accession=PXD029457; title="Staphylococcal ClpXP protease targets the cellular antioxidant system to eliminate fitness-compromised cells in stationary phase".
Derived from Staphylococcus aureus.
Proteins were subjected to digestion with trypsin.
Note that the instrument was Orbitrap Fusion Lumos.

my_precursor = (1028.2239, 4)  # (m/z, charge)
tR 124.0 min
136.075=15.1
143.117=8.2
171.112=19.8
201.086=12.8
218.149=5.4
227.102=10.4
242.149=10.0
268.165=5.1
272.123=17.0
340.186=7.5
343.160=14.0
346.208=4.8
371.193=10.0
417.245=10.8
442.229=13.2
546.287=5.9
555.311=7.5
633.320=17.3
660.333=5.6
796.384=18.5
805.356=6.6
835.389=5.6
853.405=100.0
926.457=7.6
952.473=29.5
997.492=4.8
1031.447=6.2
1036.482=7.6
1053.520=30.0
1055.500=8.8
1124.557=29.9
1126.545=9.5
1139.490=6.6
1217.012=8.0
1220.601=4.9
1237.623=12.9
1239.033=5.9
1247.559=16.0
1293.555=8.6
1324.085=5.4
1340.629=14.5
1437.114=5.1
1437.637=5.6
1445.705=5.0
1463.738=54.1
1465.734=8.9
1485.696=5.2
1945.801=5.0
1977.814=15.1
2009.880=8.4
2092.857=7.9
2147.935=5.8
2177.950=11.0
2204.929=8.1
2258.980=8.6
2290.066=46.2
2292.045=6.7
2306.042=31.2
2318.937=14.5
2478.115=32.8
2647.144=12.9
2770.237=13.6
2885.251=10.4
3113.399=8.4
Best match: VAAEAIDGQAAEVDYIGMPAVC(+57.02)FTEPELATVGYSEAQAK, carrying a calcium ion in place of two protons (+37.947 Da) at an undetermined site, probability 90%
Explained peaks: immonium Y = 136.075, a2 = 143.117, b2 = 171.112, int. AE = 201.086, y2 = 218.149, int. PE = 227.102, b3 = 242.149, int. PAV = 268.165, int. AAE = 272.123, int. PEL = 340.186, int. AAEA = 343.160, y3 = 346.208, b4 = 371.193, y4 = 417.245, b5 = 442.229, y5 = 546.287, b6 = 555.311, y6 = 633.320, y7 = 796.384, y8-H2O = 835.389, y8 = 853.405, b10 = 926.457, y9 = 952.473, b11 = 997.492, y10 = 1053.520, y11 = 1124.557, b12 = 1126.545, y23-NH3++ = 1239.033, y23++ = 1247.559, b14 = 1340.629, y14 = 1463.738, b15-H2O = 1485.696, y21 = 2306.042, b25 = 2647.144, y25 = 2770.237, y26 = 2885.251, y28 = 3113.399